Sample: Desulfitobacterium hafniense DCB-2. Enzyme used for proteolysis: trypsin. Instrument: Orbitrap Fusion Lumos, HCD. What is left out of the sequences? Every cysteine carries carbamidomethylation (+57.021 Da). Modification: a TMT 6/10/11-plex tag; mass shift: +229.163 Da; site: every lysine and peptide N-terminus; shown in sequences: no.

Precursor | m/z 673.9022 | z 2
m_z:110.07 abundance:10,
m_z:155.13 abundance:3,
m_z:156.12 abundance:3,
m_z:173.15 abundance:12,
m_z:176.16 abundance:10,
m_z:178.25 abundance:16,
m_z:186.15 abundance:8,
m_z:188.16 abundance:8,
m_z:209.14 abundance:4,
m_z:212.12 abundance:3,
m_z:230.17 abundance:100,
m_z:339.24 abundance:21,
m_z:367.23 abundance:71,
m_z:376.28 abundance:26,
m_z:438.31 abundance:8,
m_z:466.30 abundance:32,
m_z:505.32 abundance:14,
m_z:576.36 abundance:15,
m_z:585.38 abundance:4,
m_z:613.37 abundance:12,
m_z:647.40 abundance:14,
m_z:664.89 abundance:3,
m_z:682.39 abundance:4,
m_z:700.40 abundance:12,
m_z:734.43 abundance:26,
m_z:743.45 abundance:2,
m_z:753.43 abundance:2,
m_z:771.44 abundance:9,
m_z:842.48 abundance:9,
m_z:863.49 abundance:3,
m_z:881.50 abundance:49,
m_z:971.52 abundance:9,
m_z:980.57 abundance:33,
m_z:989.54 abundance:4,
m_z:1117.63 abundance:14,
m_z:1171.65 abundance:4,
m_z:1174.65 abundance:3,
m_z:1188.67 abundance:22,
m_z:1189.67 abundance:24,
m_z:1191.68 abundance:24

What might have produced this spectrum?
1. HVFSAAEK: high, 99%

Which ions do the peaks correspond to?
110.07 immonium H, 230.17 cleaved tag, 339.24 a1, 367.23 b1, 376.28 y1, 438.31 a2, 466.30 b2, 505.32 y2, 576.36 y3, 585.38 a3, 613.37 b3, 647.40 y4, 664.89 p-H2O(2+), 682.39 b4-H2O, 700.40 b4, 734.43 y5, 743.45 a5, 753.43 b5-H2O, 771.44 b5, 842.48 b6, 863.49 y6-H2O, 881.50 y6, 971.52 b7, 980.57 y7